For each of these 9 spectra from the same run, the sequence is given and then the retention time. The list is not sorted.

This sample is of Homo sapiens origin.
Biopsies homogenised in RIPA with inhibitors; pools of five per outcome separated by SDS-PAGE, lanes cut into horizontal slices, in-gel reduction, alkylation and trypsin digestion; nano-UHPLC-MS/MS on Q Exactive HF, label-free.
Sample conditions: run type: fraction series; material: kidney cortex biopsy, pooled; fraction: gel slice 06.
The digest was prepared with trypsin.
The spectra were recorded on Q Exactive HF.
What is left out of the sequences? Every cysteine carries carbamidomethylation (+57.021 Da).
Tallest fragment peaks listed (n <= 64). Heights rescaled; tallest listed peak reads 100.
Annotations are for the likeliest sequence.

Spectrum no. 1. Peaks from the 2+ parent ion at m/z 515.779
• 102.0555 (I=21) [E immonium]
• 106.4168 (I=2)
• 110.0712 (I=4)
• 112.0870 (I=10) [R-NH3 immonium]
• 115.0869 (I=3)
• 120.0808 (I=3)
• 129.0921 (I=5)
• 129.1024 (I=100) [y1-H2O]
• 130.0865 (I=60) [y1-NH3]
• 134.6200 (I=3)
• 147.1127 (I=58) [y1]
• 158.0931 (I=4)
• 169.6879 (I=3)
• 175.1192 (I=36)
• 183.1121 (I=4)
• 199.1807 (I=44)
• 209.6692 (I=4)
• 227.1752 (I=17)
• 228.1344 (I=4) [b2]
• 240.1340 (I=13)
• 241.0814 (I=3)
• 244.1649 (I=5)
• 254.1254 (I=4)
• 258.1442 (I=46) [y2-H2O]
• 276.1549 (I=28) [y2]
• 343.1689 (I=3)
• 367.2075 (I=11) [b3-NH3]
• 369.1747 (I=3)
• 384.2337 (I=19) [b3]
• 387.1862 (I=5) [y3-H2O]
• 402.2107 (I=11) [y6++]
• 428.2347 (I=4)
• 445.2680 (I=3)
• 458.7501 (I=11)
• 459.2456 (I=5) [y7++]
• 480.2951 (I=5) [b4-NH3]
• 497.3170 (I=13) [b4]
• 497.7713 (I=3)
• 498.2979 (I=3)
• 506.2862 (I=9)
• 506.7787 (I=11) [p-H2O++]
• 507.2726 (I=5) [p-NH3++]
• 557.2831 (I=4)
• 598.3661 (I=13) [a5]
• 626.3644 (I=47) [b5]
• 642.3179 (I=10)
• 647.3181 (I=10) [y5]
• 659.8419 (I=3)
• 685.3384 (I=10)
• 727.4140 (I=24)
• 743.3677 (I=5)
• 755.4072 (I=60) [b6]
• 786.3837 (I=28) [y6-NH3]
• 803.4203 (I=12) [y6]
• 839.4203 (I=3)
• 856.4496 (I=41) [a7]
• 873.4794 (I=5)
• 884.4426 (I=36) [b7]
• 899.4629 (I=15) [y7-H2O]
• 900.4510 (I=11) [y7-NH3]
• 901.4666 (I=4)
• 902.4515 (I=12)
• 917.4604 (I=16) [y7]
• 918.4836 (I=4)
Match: INRIEEEK 99%
Eluted at 21.9 min

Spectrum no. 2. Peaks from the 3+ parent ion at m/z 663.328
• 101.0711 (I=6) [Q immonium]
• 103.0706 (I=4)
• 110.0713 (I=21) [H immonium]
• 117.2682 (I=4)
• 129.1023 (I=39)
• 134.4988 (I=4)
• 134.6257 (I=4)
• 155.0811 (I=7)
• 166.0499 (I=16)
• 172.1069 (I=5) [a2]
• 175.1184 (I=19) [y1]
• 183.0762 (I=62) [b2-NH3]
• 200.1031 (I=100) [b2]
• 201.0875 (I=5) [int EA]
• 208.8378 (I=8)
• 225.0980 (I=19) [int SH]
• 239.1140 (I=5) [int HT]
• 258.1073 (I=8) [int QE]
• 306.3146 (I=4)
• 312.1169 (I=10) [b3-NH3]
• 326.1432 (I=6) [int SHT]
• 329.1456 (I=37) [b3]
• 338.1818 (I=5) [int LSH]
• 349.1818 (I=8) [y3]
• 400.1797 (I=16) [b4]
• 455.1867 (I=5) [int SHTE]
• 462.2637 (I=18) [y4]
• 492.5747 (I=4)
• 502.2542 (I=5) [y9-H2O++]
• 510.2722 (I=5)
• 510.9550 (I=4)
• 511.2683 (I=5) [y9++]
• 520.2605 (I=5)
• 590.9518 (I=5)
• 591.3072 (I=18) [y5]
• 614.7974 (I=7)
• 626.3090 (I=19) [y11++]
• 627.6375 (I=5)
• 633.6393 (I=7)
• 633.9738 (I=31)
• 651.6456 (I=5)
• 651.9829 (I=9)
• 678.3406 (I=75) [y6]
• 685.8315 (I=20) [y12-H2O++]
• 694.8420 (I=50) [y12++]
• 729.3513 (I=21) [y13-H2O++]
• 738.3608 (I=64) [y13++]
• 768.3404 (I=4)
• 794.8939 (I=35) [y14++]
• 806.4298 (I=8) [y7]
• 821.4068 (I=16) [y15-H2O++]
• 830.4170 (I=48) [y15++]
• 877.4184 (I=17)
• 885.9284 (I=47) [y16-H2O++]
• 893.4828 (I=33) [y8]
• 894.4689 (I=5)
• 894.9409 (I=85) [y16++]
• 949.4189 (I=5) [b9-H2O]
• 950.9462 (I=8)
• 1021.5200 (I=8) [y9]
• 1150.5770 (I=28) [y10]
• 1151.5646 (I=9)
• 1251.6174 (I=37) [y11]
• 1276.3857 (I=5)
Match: AQEALSHTEQSKSELSSR 99%
Eluted at 24.6 min

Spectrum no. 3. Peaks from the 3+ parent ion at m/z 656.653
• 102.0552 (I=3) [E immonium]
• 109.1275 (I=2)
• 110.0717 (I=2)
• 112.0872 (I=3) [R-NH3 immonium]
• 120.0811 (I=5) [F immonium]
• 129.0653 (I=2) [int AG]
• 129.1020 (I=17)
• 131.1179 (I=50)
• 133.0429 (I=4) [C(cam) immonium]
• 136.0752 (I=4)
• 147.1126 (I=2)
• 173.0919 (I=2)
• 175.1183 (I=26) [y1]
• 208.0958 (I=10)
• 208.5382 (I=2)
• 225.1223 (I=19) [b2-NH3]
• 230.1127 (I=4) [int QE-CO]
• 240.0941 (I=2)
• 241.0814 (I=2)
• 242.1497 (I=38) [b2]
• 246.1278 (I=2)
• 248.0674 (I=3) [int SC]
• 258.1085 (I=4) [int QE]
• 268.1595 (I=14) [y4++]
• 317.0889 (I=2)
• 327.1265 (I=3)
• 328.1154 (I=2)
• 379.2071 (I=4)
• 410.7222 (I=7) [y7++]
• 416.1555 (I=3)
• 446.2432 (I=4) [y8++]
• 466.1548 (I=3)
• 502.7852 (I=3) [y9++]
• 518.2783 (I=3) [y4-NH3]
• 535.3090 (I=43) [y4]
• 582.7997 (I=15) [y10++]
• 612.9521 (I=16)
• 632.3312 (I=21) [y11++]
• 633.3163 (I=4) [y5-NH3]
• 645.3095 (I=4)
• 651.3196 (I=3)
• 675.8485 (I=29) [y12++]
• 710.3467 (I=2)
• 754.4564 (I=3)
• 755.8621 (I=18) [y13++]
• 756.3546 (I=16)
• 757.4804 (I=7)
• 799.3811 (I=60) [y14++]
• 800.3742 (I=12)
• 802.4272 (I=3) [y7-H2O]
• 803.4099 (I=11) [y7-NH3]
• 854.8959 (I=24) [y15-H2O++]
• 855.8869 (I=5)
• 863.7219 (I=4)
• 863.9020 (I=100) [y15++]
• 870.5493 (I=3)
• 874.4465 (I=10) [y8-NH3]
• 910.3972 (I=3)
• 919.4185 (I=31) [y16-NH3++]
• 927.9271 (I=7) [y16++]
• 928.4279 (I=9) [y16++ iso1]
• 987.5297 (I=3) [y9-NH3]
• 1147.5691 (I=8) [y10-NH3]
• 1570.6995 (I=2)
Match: LQESCSVCLAGLDGFRR 99%
Eluted at 48.5 min

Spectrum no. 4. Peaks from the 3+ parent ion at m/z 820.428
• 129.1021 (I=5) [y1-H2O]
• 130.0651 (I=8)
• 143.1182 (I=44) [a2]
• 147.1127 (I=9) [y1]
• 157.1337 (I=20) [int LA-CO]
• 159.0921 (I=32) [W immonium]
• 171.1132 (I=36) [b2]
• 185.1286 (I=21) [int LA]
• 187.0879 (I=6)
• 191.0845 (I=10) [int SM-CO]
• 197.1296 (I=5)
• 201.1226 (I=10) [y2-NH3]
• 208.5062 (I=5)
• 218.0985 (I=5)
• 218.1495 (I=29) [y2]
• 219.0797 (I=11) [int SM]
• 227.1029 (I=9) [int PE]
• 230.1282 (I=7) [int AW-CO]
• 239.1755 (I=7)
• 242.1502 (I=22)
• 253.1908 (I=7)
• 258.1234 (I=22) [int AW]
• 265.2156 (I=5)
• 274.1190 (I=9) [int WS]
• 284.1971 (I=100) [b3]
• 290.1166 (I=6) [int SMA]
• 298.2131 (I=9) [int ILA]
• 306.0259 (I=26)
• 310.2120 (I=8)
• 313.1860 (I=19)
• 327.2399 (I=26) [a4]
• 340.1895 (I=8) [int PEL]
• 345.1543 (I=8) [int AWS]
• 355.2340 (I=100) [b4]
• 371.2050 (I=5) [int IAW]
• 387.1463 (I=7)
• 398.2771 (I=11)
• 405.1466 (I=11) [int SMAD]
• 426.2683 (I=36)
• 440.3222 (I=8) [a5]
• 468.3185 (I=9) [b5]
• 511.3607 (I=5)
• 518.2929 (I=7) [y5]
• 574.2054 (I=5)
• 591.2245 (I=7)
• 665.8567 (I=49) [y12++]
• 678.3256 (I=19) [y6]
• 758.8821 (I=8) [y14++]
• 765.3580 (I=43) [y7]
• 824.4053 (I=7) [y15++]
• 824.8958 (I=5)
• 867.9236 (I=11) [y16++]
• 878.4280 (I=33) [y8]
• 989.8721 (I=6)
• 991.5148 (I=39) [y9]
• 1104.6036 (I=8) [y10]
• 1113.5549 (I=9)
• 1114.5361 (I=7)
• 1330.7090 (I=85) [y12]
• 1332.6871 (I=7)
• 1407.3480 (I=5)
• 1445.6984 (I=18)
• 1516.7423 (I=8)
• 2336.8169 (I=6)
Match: GILAIAWSMADPELLLSCGKDAK 99%
Eluted at 77.7 min

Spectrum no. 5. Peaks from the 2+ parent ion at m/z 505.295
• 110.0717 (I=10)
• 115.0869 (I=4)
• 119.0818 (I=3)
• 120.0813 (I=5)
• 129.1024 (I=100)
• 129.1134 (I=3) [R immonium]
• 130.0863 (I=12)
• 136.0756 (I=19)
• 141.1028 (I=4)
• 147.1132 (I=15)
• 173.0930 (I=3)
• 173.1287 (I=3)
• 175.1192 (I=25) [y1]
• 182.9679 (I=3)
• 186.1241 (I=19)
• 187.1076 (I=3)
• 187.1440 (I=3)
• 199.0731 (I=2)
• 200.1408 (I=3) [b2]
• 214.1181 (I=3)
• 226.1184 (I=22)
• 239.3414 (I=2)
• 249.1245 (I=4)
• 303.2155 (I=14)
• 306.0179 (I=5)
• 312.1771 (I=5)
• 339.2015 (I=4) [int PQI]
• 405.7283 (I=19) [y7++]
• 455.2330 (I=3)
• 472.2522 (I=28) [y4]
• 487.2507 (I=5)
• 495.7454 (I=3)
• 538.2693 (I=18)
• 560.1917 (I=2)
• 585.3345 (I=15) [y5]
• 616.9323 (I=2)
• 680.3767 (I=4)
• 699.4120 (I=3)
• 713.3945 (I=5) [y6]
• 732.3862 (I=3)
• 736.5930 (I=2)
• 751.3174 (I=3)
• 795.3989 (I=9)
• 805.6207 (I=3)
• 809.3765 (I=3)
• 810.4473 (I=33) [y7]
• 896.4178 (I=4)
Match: AKPQIPAER 98%
Eluted at 23.9 min

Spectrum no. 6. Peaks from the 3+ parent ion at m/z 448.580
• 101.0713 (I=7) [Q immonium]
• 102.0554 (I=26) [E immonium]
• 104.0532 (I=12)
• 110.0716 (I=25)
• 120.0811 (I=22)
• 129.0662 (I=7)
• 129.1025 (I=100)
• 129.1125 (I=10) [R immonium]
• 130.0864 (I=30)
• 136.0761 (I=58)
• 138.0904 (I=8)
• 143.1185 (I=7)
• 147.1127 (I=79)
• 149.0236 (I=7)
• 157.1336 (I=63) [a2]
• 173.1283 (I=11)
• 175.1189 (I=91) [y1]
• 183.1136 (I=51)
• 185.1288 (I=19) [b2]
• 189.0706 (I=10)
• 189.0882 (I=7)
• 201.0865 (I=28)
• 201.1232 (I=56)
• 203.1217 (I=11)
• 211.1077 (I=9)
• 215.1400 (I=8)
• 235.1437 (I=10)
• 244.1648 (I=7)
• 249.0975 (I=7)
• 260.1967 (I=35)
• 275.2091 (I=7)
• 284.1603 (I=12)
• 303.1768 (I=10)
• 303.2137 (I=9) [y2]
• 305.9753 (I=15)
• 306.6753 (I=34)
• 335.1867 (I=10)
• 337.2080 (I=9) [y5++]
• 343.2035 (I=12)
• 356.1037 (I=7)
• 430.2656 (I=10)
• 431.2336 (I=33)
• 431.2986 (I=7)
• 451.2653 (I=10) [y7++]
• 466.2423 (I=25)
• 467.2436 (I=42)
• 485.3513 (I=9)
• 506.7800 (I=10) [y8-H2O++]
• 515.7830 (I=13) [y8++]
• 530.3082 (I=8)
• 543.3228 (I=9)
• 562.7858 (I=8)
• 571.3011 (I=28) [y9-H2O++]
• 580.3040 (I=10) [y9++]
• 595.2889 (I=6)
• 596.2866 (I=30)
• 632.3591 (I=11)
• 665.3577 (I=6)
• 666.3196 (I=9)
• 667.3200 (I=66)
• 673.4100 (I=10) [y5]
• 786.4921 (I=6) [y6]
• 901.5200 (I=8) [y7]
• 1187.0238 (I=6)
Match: ALEEDLNQKKR 99%
Eluted at 23.3 min

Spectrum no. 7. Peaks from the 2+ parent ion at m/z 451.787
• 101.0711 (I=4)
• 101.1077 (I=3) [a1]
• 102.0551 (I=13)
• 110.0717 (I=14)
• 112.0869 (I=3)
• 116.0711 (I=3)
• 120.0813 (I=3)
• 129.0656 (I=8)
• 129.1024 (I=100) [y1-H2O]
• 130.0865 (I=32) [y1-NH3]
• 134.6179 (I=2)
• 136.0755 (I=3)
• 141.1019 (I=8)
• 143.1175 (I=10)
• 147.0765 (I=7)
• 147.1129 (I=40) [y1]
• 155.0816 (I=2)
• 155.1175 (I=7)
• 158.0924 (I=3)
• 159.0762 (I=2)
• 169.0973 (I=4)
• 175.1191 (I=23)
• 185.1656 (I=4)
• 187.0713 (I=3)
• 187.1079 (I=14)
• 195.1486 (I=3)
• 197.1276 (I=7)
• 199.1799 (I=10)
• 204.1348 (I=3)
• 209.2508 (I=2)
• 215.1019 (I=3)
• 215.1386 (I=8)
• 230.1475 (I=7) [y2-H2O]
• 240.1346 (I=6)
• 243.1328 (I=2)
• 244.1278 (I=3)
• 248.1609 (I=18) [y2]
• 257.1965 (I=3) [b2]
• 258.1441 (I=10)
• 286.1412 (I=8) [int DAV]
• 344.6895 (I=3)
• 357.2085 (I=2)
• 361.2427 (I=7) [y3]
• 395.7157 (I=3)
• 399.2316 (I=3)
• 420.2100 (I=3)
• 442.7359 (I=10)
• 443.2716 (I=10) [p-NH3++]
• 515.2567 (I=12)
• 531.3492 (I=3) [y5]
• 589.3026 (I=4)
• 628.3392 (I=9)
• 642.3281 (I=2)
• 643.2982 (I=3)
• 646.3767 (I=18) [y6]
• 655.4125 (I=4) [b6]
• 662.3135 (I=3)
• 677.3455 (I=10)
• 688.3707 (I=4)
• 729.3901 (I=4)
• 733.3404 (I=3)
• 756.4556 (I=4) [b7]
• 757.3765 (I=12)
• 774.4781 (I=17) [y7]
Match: KKDAVLTK 99%
Eluted at 19.1 min

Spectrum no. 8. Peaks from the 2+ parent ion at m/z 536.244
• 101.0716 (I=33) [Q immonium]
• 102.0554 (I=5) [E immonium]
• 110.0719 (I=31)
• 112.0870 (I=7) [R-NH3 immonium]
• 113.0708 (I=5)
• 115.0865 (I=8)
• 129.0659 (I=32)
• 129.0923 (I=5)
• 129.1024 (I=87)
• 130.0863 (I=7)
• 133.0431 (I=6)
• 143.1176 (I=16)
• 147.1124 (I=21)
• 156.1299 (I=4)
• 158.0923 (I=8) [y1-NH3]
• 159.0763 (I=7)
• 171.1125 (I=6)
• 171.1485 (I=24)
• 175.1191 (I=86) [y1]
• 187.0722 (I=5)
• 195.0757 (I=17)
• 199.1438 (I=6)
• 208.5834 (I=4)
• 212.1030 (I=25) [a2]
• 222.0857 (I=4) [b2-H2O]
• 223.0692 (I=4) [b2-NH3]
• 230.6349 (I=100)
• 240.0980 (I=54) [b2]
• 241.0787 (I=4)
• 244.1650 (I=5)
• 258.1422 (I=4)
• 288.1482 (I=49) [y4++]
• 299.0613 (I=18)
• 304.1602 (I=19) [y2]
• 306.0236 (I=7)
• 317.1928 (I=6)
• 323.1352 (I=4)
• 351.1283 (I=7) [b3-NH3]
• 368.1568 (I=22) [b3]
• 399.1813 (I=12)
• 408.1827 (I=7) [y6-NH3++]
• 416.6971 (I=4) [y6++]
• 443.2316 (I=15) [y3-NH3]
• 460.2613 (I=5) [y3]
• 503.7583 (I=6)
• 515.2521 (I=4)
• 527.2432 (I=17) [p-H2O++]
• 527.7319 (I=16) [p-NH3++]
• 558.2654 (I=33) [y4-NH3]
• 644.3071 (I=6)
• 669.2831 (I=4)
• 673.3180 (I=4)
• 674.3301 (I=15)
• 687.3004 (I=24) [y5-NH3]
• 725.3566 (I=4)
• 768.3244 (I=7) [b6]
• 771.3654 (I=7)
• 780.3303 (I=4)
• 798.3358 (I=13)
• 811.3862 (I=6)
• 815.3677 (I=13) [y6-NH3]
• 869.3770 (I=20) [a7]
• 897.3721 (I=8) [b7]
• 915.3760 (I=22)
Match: [Gln->pyro-Glu]-QQQEDRER 99%
Eluted at 19.0 min

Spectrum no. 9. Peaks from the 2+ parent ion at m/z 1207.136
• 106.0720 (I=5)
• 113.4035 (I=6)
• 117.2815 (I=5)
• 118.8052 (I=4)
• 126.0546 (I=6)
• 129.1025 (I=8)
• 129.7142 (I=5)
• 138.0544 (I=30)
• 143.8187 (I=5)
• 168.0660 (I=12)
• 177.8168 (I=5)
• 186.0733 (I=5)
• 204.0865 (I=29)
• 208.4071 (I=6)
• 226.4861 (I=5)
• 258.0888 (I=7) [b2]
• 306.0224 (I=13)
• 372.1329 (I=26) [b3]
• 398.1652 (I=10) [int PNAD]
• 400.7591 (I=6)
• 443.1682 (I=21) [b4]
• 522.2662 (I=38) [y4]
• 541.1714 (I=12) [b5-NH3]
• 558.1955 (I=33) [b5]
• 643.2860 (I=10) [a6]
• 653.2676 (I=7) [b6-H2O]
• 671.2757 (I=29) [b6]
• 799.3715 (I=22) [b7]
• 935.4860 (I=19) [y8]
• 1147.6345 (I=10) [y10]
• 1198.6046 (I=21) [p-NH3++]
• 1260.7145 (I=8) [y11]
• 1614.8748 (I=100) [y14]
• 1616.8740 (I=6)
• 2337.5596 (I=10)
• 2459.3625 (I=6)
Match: CPNADLKPQEILVSVNIPYSR 99%
Eluted at 57.7 min